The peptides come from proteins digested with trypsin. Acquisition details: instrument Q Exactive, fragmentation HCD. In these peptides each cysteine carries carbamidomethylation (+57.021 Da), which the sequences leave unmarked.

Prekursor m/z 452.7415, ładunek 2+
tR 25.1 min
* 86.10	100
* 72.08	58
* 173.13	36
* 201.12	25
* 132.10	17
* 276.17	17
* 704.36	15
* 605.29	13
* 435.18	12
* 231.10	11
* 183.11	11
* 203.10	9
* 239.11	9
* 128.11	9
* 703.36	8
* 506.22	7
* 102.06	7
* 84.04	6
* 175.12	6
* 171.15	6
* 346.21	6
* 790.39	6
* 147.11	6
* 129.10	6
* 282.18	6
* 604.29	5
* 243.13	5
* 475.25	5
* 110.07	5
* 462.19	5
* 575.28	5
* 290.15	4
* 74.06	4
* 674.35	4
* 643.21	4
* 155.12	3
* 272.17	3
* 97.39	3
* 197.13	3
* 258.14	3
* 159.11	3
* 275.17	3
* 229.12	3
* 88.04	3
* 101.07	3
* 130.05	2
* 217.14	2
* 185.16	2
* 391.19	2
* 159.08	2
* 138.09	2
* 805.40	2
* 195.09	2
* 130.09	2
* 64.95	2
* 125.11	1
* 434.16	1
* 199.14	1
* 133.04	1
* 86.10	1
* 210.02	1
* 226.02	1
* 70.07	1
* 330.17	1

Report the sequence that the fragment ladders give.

The precursor's neutral mass is 903.468 Da, given m/z 452.7415 and charge 2+.

y series, reading in from the C-terminus, initial value water plus a proton (19.018):
y1 175.12: +156.10 = R
y2 276.17: +101.05 = T
y3 391.19: +115.02 = D
y4 506.22: +115.03 = D
y5 605.29: +99.07 = V
y6 704.36: +99.07 = V
y7 805.40: +101.04 = T
The last y ion falls 99.08 short of MH+, which corresponds to V

It matches VTVVDDTR, which is 903.466 Da by calculation.

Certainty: very high, 99%
Assigned peaks: 72.08 [imm(V)], 74.06 [imm(T)], 88.04 [imm(D)], 173.13 [a2], 175.12 [y1], 183.11 [b2-18], 201.12 [b2], 276.17 [y2], 282.18 [b3-18], 391.19 [y3], 506.22 [y4], 605.29 [y5], 704.36 [y6], 805.40 [y7]
Further peaks fit a co-eluting peptide: LSVEEAQK/2 at m/z 452.24, with 147.11 [y1], 275.17 [y2], 346.21 [y3], 475.25 [y4], 604.29 [y5], 703.36 [y6], 790.39 [y7]